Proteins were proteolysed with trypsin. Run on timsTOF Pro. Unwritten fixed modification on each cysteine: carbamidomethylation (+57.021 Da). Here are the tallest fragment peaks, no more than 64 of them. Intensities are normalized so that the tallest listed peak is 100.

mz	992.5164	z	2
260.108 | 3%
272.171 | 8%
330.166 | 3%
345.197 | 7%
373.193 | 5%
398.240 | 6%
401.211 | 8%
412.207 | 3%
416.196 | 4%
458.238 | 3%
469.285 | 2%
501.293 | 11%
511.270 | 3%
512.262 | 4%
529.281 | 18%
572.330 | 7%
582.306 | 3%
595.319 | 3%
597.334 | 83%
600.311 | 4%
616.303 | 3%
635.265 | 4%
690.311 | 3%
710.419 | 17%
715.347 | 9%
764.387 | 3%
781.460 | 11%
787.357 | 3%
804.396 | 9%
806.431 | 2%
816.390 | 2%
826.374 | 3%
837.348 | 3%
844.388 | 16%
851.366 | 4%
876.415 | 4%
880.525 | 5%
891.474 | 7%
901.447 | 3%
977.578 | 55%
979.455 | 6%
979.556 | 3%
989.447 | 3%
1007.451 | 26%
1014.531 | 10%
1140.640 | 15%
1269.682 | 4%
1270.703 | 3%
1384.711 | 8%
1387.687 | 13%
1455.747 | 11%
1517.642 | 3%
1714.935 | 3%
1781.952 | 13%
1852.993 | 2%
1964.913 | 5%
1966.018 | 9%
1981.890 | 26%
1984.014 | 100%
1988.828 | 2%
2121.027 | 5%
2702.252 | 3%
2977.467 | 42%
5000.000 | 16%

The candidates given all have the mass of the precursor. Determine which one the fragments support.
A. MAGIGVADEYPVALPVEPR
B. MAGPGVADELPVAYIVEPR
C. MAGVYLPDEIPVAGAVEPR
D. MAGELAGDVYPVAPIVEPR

Best fit: A
The number of matched b and y ions is 23 for A, 6 for B, 6 for C and 13 for D.

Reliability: firm
Matched peaks:
260.11 b3
272.17 y2
345.20 a4
373.19 b4
401.21 y3
412.21 b5-H2O
511.27 b6-H2O
529.28 b6
582.31 b7-H2O
597.33 y5
600.31 b7
710.42 y6
715.35 b8
781.46 y7
806.43 y15 2+
816.39 a9
826.37 b9-H2O
844.39 b9
880.53 y8
891.47 y17 2+
977.58 y9
979.46 a10
989.45 b10-H2O
1007.45 b10
1140.64 y10
1269.68 y11
1384.71 y12
1387.69 b14
1455.75 y13
1781.95 y17
1852.99 y18
1984.01 p